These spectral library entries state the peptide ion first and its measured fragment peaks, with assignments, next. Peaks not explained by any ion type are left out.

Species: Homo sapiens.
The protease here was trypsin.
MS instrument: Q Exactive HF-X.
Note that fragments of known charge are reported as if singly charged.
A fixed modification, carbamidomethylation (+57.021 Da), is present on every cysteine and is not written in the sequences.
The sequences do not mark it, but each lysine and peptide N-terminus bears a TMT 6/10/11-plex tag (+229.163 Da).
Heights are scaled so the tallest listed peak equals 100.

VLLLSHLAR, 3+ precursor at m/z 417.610
(442.323 100.0) (b2+)
(555.407 79.2) (b3+)
(583.331 58.1) (y5+)
(329.239 52.8) (b1+)
(359.240 49.9) (y3+)
(110.071 43.0) (imm. H)
(175.119 28.4) (y1+)
(496.299 25.7) (y4+)
(248.653 25.5) (y4++)
(230.170 21.7) (cleaved tag)
(246.156 18.3) (y2+)
(225.098 17.6) (SH internal)
(696.415 16.1) (y6+)
(668.491 15.6) (b4+)
(338.182 14.1) (LSH internal)
(301.244 12.0) (a1+)
(251.150 9.1) (HL internal)
(565.321 8.6) (y5-H2O+)
(755.523 8.6) (b5+)
(527.412 8.3) (a3+)
(414.328 6.6) (a2+)
(737.513 6.5) (b5-H2O+)
(201.123 6.1) (LS internal)
(223.155 6.1) (HL-CO internal)
(158.092 5.5) (y1-NH3+)
(229.130 5.2) (y2-NH3+)
(342.213 5.0) (y3-NH3+)
(197.103 4.4) (SH-CO internal)
(207.088 3.3) (SH-H2O internal)
(320.172 3.3) (LSH-H2O internal)
(185.129 3.0) (LA internal)
(1250.817 2.8) (parent+)
(409.219 2.8) (SHLA internal)
(809.501 2.4) (y7+)
(479.272 2.4) (y4-NH3+)
(922.583 2.2) (y8+)
(112.087 1.7) (imm. R-NH3)
(678.400 1.6) (y6-H2O+)
(157.133 1.6) (LA-CO internal)
(173.129 1.6) (LS-CO internal)
(566.299 1.6) (y5-NH3+)
(183.113 1.5) (LS-H2O internal)
(199.180 1.4) (LL-CO internal)
(227.175 1.3) (LL internal)
(640.497 1.1) (a4+)
(727.526 1.0) (a5+)
Conf.: 0.99

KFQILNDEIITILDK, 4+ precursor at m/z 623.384
(1446.838 100.0) (b8+)
(1317.796 57.8) (b7+)
(604.388 27.0) (y3+)
(1559.926 27.0) (b9+)
(491.303 26.8) (y2+)
(376.276 26.4) (y1+)
(1418.844 16.9) (a8+)
(230.170 13.7) (cleaved tag)
(1088.725 12.8) (b5+)
(975.641 12.3) (b4+)
(1202.767 10.7) (b6+)
(862.556 7.6) (b3+)
(818.519 7.4) (y5+)
(1756.045 7.1) (b11-H2O+)
(187.144 6.9) (IT-CO internal)
(717.472 5.3) (y4+)
(1531.927 4.8) (a9+)
(1429.814 4.7) (b8-NH3+)
(215.139 4.2) (IT internal)
(120.081 3.9) (imm. F)
(947.646 3.4) (a4+)
(197.129 3.2) (IT-H2O internal)
(1300.766 3.1) (b7-NH3+)
(102.055 2.4) (imm. E)
(1673.010 2.2) (b10+)
(101.071 1.2) (imm. Q)
(245.077 1.2) (DE internal)
(586.376 1.1) (y3-H2O+)
(230.078 1.0) (ND internal)
Conf.: 0.99